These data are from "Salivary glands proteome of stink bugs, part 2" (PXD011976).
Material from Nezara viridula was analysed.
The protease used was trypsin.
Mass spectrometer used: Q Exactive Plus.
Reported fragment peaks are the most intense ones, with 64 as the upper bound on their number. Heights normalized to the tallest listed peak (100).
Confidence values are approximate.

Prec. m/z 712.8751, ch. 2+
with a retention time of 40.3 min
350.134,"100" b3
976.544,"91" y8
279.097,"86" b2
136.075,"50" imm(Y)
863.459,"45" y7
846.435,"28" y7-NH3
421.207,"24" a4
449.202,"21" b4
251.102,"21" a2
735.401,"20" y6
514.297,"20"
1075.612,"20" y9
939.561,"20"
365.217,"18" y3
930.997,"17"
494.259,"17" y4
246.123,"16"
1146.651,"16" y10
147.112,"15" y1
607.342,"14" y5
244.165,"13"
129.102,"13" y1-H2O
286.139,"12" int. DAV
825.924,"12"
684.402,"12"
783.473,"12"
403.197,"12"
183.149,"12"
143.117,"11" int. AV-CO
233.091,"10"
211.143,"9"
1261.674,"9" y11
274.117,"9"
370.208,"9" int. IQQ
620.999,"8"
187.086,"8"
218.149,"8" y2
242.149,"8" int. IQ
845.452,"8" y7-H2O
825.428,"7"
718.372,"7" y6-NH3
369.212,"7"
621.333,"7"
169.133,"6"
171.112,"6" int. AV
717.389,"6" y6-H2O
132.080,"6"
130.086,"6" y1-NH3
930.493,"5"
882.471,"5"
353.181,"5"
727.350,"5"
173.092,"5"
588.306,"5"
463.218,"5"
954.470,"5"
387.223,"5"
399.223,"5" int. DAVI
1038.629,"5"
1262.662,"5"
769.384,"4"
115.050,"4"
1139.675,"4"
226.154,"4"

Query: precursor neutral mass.
The calculation (m/z − 1.00728) × 2 returns 1423.736 Da.

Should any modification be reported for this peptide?
None to report.

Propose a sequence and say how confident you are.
{"YDAVIQQLEFAK": 0.99}

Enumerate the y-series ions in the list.
y1, y2, y3, y4, y5, y6, y7, y8, y9, y10 and y11.

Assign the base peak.
The peak at m/z 350.134 comes from b3, that is, the first 3 residues (YDA), charge 1+.

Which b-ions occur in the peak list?
b2, b3 and b4.

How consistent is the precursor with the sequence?
m/z (calc) = 712.8746; error = +0.6 ppm.